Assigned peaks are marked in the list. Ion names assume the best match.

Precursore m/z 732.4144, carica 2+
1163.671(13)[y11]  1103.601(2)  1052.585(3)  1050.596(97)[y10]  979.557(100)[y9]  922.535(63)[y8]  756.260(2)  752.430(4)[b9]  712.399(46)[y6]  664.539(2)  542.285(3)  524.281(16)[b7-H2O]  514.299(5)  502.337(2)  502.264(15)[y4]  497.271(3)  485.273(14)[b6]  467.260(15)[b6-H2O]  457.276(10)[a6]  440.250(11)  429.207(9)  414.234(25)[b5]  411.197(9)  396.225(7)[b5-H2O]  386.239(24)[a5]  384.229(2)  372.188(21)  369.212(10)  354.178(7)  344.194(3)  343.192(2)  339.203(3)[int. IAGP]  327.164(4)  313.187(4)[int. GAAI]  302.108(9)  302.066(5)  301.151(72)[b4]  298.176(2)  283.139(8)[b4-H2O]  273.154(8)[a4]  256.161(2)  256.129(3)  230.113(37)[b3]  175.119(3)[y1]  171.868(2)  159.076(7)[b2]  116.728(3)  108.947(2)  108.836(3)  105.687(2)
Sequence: TGAAIAGPIPLPTER
Posterior probability: 0.99
Alternative assignments: none
Modifications: none; Calculated monoisotopic mass: 1462.8144 Da; Matched intensity: 81%; Bonds covered: 9 of 14; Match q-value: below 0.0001; Source protein: Small ribosomal subunit protein uS10 (rpsJ, A0A3Q8C8I5); Residues: 32-46; Protein's organism: Liquorilactobacillus hordei; Stretches of unproven order: T1-G2, P8-I9, P10-L11, P12-E14

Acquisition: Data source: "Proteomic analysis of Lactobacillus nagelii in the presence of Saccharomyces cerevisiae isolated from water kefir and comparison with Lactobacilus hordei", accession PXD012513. Label-free proteomics of water kefir lactic acid bacteria (Lactobacillus nagelii and Lactobacillus hordei) grown alone or in co-culture with Saccharomyces cerevisiae, to predict metabolic exchange between bacteria and yeast. Cultures were grown in water kefir medium for 10 h in triplicate; this dataset holds a single-culture L. hordei run. Recorded for this sample: organism: Liquorilactobacillus hordei; strain: TMW 1.1822; material: whole culture cells; treatment: none (single culture); time: 10 hour; medium: water kefir medium. Enzyme: trypsin. Instrument: Q Exactive HF; fragmentation: HCD.